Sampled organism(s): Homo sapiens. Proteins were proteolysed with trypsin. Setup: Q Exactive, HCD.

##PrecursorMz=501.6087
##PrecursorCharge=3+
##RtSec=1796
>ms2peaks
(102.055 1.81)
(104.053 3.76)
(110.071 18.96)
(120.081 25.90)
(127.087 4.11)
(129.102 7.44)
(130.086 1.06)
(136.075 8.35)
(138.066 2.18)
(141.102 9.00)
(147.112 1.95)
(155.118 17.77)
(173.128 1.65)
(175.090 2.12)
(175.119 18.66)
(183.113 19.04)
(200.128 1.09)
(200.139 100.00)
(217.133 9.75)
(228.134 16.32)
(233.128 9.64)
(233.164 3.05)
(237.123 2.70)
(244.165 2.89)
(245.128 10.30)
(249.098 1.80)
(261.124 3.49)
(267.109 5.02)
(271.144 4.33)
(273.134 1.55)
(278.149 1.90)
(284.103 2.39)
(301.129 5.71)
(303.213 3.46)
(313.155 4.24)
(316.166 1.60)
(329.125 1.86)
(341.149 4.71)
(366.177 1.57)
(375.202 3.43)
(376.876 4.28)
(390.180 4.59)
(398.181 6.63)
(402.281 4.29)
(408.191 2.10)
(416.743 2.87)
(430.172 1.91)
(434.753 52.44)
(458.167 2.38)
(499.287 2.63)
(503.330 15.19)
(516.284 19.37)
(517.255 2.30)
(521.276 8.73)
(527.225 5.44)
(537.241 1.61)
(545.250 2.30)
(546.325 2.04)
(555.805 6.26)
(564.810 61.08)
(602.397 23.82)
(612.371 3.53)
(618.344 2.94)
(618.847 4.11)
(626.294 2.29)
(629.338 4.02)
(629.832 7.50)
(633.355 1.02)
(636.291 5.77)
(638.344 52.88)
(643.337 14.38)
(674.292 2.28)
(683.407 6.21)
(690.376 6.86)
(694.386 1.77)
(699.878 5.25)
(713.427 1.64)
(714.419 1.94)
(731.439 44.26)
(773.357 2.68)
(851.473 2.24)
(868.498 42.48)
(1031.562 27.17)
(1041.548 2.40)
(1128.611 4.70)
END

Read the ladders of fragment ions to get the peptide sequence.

Taking the precursor at m/z 501.6087 with its charge of 3+, we get a neutral mass of 1501.804 Da.

y ions in order from the C-terminus, measured from water plus a proton (19.018):
y1 175.119: +156.101 = R
y2 303.213: +128.094 = K
y3 402.281: +99.068 = V
y4 503.330: +101.049 = T
y5 602.397: +99.067 = V
y6 731.439: +129.042 = E
y7 868.498: +137.059 = H
y8 1031.562: +163.064 = Y
y9 1128.611: +97.049 = P
From the final y ion to the full peptide (MH+): 374.20 = a gap, left open

b-ion series, N-terminus onward, starting at 1.007 (a proton):
b2 228.134: +227.127 = maybe A + R, or L/I + N, or Q + V; order not shown
b3 375.202: +147.068 = F

Combined: (227.127 Da)FPYHEVTVKR. These steps give only the mass of each gap.

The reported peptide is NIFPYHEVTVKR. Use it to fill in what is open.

227.127: NI, 227.127 by calculation
The peptide's calculated mass is 1501.804 Da.

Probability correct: 0.99
Identified fragments: 102.055 [imm E], 110.071 [imm H], 120.081 [imm F], 136.075 [imm Y], 175.119 [y1], 200.139 [a2], 217.133 [internal FP-CO], 228.134 [b2], 233.128 [internal PY-CO], 245.128 [internal FP], 249.098 [internal HE-H2O], 261.124 [internal PY], 267.109 [internal HE], 273.134 [internal YH-CO], 301.129 [internal YH], 303.213 [y2], 366.177 [internal HEV], 375.202 [b3], 376.876 [y9³⁺], 398.181 [internal PYH], 402.281 [y3], 408.191 [internal FPY], 430.172 [internal YHE], 434.753 [y7²⁺], 503.330 [y4], 516.284 [y8²⁺], 521.276 [internal IFPY], 527.225 [internal PYHE], 545.250 [internal FPYH], 555.805 [y9-H2O²⁺], 564.810 [y9²⁺], 602.397 [y5], 626.294 [internal PYHEV], 629.338 [y10-H2O²⁺], 629.832 [y10-NH3²⁺], 638.344 [y10²⁺], 713.427 [y6-H2O], 714.419 [y6-NH3], 731.439 [y6], 851.473 [y7-NH3], 868.498 [y7], 1031.562 [y8], 1128.611 [y9]
Likely interfering peptide: KAEIGIAMGSGTAVAK (3+, m/z 501.94): 147.112 [y1], 499.287 [b5], 546.325 [y6], 612.371 [b6], 633.355 [y7], 683.407 [b7], 690.376 [y8]